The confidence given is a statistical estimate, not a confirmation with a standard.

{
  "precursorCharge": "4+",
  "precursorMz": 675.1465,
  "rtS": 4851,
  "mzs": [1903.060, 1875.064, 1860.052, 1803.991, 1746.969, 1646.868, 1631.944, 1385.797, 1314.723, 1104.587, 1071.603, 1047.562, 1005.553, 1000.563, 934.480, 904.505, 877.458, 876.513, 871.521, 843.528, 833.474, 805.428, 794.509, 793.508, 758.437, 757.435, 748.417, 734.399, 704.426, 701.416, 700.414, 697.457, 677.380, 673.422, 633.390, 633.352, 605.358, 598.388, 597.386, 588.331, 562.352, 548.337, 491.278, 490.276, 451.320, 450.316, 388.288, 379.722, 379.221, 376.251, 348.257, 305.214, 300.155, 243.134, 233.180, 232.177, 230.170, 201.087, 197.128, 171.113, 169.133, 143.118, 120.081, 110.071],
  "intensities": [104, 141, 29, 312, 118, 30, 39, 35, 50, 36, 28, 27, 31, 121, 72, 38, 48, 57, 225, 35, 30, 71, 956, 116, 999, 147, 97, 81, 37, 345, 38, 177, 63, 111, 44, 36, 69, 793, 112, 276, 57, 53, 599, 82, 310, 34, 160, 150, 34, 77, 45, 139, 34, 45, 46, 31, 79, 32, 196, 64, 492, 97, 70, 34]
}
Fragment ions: 120.081 [imm. F], 143.118 [int LG-28], 169.133 [int VP-28], 171.113 [int LG], 197.128 [int VP], 201.087 [int EA], 243.134 [int LE], 300.155 [int GLE], 305.214 [whole tag], 348.257 [a1], 376.251 [b1], 451.320 [y1], 491.278 [b2], 548.337 [int K[TMTpro]D], 562.352 [int EK[TMTpro]], 588.331 [b3], 598.388 [y2], 605.358 [int K[TMTpro]DG], 633.390 [int AEK[TMTpro]], 673.422 [a4], 677.380 [int EK[TMTpro]D], 697.457 [y3], 701.416 [b4], 704.426 [int K[TMTpro]DGV], 734.399 [int EK[TMTpro]DG], 748.417 [int AEK[TMTpro]D], 758.437 [b5], 794.509 [y4], 843.528 [a6], 871.521 [b6], 1000.563 [b7], 1071.603 [b8]
Leading candidate: [TMTpro]-ADPLGLEAEK[TMTpro]DGVPVFK[TMTpro], very strong
Modified residues: a TMTpro tag on the N-terminus, a TMTpro tag on K10 and a TMTpro tag on K17
Molecular formula: C105[13C]21H204N22[15N]6O35
Calculated monoisotopic mass: 2696.5571 Da
Mass error: -0.1 ppm
Matched intensity: 74%
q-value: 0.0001

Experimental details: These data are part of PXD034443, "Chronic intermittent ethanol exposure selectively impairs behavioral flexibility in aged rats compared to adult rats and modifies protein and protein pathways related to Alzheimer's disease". Sample from Rattus norvegicus. The sample: material: hippocampus; time: aged (70 weeks old at start); tmt mix: ethanol gavage and water gavage rats; fraction: 3. Enzymatic digestion was performed using trypsin. The spectra were recorded on Q Exactive HF.